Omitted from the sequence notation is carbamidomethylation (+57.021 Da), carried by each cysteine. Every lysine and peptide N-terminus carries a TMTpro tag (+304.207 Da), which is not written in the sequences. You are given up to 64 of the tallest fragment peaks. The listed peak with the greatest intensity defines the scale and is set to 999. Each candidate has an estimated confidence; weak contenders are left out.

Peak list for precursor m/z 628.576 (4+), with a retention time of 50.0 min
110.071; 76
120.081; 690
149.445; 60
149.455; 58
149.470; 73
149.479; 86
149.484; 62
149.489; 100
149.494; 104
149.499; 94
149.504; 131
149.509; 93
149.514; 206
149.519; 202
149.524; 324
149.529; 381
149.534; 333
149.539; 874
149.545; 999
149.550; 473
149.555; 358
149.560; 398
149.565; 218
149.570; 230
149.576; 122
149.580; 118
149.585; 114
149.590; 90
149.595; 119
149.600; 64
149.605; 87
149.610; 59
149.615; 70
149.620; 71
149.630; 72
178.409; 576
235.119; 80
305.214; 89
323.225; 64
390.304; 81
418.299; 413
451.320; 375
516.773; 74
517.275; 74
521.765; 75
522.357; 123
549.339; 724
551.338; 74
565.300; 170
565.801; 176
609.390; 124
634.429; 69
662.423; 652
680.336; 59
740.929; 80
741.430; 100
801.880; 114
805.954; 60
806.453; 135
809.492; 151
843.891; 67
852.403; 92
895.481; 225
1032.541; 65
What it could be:
* IMLFTNEDNPHGNDSAK - firm
Modifications: only the fixed ones | Calculated monoisotopic mass: 2510.2721 Da | Matched intensity: 34% | Cleavages seen: 10 of 16 | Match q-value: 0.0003 | Protein match: X-ray repair cross-complementing protein 6 (XRCC6, P12956) | Species: Homo sapiens | Observed mass: 2510.275 Da
Assigned peaks:
110.071; 76 [H immonium]
120.081; 690 [F immonium]
149.445; 60 [?]
149.455; 58 [?]
149.470; 73 [?]
149.479; 86 [?]
149.484; 62 [?]
149.489; 100 [?]
149.494; 104 [?]
149.499; 94 [?]
149.504; 131 [?]
149.509; 93 [?]
149.514; 206 [?]
149.519; 202 [?]
149.524; 324 [?]
149.529; 381 [?]
149.534; 333 [?]
149.539; 874 [?]
149.545; 999 [?]
149.550; 473 [?]
149.555; 358 [?]
149.560; 398 [?]
149.565; 218 [?]
149.570; 230 [?]
149.576; 122 [?]
149.580; 118 [?]
149.585; 114 [?]
149.590; 90 [?]
149.595; 119 [?]
149.600; 64 [?]
149.605; 87 [?]
149.610; 59 [?]
149.615; 70 [?]
149.620; 71 [?]
149.630; 72 [?]
178.409; 576 [?]
235.119; 80 [?]
305.214; 89 [cleaved tag]
323.225; 64 [?]
390.304; 81 [a1]
418.299; 413 [b1]
451.320; 375 [y1]
516.773; 74 [y7++]
517.275; 74 [y7++ isotope]
521.765; 75 [?]
522.357; 123 [y2]
549.339; 724 [b2]
551.338; 74 [?]
565.300; 170 [y8++]
565.801; 176 [y8++ isotope]
609.390; 124 [y3]
634.429; 69 [a3]
662.423; 652 [b3]
680.336; 59 [?]
740.929; 80 [?]
741.430; 100 [?]
801.880; 114 [?]
805.954; 60 [?]
806.453; 135 [?]
809.492; 151 [b4]
843.891; 67 [?]
852.403; 92 [?]
895.481; 225 [y6]
1032.541; 65 [y7]

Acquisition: The sample was sourced from Homo sapiens. Conditions of this sample: strain: HCT116; material: cell lysate; extract: soluble fraction after 48-58 °C heat gradient; multiplexed treatments: water control, O-acetyl-ADP-ribose, ADP-ribose, nicotinamide, NAD, AMP (1 mM each). Peptides were generated by digestion with trypsin. Spectra were acquired by HCD fragmentation; the instrument was Orbitrap Fusion Lumos.